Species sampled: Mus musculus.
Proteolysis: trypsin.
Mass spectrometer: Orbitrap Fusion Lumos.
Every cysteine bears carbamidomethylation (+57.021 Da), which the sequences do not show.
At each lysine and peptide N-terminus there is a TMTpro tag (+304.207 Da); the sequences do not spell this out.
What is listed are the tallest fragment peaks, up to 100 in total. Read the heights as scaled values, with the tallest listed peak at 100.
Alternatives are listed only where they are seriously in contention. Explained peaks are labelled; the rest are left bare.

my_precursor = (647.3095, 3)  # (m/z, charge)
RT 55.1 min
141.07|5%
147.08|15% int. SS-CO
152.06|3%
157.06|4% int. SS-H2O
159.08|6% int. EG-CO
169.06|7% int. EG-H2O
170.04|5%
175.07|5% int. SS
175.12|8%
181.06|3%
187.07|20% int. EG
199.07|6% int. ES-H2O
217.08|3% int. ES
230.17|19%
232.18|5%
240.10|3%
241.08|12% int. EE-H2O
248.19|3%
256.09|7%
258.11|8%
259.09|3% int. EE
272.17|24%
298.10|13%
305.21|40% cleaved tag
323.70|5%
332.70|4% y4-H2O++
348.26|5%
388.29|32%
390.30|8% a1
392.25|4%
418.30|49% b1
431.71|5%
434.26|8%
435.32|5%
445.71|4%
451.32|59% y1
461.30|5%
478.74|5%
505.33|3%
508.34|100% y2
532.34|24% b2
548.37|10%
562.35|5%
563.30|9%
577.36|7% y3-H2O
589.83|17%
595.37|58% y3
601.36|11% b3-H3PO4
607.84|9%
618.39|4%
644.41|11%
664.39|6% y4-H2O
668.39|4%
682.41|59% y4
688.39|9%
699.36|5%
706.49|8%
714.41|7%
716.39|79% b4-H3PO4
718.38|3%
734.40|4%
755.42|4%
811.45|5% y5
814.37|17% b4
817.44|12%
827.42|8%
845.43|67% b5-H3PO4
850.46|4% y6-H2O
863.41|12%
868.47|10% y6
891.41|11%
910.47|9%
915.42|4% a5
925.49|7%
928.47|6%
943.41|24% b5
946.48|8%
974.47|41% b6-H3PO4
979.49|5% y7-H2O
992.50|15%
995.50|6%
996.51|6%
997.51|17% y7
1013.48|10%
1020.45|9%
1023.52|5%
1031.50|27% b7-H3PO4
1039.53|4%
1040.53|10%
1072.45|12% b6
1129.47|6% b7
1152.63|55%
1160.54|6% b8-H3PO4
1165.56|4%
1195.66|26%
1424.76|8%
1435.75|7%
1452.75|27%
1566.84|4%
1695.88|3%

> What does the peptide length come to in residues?
Its length is 12 residues.

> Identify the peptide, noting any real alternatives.
LNS[Phospho]DEEGESSGK
Chance of being right: 99%
Alternative assignments: none